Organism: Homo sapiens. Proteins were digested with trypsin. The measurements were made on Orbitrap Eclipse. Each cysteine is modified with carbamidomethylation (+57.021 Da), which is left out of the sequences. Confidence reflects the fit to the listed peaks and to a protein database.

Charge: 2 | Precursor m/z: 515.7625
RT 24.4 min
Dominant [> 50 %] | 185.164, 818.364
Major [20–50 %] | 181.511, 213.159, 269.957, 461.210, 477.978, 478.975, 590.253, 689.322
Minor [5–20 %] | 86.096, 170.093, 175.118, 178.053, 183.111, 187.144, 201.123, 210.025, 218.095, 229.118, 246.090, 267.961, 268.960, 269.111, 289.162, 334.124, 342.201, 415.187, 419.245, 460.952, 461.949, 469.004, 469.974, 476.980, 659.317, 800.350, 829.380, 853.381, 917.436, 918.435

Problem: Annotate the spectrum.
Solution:
y1 +R: 175.118
y2 +N: 289.162
y4 +GD: 461.210
y5 +E: 590.253
y6 +V: 689.322
y7 +E: 818.364
y8 +V: 917.436
b2 +LV: 213.159
b3 +E: 342.201
y7-H2O: 800.350
a2: 185.164
int(VE-CO): 201.123
int(VE): 229.118
imm L/I: 86.096

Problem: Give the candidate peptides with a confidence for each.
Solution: LVEVEGDNR
How sure: 0.99

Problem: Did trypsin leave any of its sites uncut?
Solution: None were missed.

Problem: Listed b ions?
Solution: b2 and b3.